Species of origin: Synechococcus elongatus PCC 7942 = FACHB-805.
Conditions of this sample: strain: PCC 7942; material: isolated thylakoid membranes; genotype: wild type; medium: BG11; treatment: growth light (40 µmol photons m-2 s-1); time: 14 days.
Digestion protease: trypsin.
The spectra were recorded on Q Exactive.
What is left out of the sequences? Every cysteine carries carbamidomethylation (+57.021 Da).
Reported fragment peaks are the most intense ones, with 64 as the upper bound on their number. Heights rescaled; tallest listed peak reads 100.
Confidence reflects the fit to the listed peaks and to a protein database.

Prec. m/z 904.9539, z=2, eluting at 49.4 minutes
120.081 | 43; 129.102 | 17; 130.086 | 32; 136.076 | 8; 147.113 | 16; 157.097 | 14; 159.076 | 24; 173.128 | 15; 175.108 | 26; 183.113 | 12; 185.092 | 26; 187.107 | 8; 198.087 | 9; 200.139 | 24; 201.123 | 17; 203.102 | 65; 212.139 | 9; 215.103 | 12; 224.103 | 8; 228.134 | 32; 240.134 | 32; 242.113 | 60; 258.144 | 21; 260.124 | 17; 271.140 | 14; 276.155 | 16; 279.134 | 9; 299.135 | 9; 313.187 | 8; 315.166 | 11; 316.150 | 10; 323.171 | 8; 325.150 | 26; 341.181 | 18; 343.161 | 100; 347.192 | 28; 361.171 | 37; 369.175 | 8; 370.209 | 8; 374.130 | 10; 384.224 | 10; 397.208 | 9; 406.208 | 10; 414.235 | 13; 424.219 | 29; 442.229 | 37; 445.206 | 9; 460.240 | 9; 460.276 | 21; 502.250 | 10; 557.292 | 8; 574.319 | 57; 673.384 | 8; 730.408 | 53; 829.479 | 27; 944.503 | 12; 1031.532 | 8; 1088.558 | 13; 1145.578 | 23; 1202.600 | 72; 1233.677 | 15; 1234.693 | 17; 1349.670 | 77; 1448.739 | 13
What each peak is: 147.113 -> y1, 276.155 -> y2, 347.192 -> y3, 460.276 -> y4, 574.319 -> y5, 673.384 -> y6, 730.408 -> y7, 829.479 -> y8, 944.503 -> y9, 1031.532 -> y10, 1088.558 -> y11, 1145.578 -> y12, 1202.600 -> y13, 1349.670 -> y14, 1448.739 -> y15, 203.102 -> b2, 260.124 -> b3, 361.171 -> b4, 460.240 -> b5, 129.102 -> y1-H2O, 130.086 -> y1-NH3, 258.144 -> y2-H2O, 557.292 -> y5-NH3, 185.092 -> b2-H2O, 242.113 -> b3-H2O, 343.161 -> b4-H2O, 442.229 -> b5-H2O, 175.108 -> a2, 157.097 -> int VG, 159.076 -> int TG, 173.128 -> int TV-CO, 183.113 -> int TV-H2O, 187.107 -> int DV-CO, 200.139 -> int NL-CO, 201.123 -> int TV, 215.103 -> int DV, 228.134 -> int NL, 271.140 -> int GVN, 370.209 -> int VGVN, 384.224 -> int GVNL, 120.081 -> imm. F
Peptide candidates: {"TTGTVFGGGSDVGVNLAEK": 0.99}
PTMs: none
Molecular formula: C77H125N21O29
Intensity explained: 79%
Backbone bonds with an ion: 17 of 18
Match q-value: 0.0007
Protein's organism: Synechococcus elongatus